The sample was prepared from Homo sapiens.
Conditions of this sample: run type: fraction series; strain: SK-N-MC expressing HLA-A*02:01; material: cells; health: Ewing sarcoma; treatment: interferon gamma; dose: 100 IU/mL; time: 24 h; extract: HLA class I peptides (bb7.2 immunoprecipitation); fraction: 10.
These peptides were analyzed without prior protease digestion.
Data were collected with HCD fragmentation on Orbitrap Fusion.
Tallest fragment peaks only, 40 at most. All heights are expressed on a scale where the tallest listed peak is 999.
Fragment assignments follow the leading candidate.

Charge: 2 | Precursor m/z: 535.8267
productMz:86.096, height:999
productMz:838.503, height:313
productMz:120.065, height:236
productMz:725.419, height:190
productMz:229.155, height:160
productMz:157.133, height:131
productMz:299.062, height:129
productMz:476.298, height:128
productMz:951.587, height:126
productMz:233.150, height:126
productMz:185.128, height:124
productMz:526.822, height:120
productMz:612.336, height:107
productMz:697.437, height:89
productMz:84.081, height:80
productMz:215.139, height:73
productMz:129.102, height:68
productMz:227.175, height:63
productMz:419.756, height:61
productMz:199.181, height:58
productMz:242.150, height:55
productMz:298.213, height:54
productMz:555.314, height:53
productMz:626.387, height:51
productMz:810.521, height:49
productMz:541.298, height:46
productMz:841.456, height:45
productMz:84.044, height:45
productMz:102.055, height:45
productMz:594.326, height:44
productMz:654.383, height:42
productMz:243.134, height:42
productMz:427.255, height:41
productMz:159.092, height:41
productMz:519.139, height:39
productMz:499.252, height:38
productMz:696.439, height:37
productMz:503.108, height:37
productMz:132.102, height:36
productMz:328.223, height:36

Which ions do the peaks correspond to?
84.044: immonium E-H2O; 86.096: immonium L/I; 102.055: y1-H2O; 120.065: y1; 157.133: a2; 185.128: b2; 199.181: int(LI-CO); 215.139: y2-H2O; 227.175: int(LI); 233.150: y2; 242.150: int(AGI); 243.134: int(IE); 298.213: b3; 328.223: y3-H2O; 427.255: b4; 526.822: p-H2O²⁺; 555.314: b6; 594.326: b7-H2O; 612.336: b7; 626.387: y7-H2O; 725.419: b8; 838.503: b9; 951.587: b10

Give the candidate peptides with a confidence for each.
ALIEGAGILLT - 0.99

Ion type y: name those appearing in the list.
y1 and y2.

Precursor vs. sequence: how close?
The computed m/z is 535.8264; the error is therefore +0.5 ppm.

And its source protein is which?
Mitochondrial import inner membrane translocase subunit Tim17-A (TIMM17A, Q99595), residues 124 to 134.

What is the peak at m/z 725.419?
The signal at m/z 725.419 corresponds to b8, namely the first 8 residues (ALIEGAGI), charge 1+.